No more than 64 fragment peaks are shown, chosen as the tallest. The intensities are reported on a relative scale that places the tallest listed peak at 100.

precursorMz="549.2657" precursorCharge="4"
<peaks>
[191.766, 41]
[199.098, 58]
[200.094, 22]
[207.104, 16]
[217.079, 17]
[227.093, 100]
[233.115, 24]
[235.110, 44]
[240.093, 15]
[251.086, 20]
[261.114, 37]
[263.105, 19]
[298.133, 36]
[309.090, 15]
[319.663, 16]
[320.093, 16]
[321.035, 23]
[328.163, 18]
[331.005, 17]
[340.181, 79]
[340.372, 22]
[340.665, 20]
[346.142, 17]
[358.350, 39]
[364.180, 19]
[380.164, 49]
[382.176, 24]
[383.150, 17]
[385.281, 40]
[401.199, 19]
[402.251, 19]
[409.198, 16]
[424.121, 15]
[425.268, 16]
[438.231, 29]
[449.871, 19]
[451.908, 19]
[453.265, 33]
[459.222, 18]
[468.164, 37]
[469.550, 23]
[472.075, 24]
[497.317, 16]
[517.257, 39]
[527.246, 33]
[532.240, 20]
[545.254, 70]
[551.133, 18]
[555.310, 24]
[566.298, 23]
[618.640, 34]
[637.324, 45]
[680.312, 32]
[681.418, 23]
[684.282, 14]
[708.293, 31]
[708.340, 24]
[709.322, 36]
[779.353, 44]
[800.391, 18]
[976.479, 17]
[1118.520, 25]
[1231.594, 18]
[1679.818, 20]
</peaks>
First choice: HPYFYAPELLYYAQQYK
Probability correct: 99%
Modifications: none
Backbone bonds with an ion: 8 of 16
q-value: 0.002
Order not shown by the fragments: H1-F4, Y5-A6, P7-L9, Q15-K17
Ion assignments: 380.164 (b3-18); 438.231 (y3); 527.246 (b4-18); 545.254 (b4); 566.298 (y4); 637.324 (y5); 779.353 (b6); 800.391 (y6); 1118.520 (b9); 1231.594 (b10)

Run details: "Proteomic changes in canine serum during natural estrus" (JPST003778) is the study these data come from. The proteins had been digested by trypsin.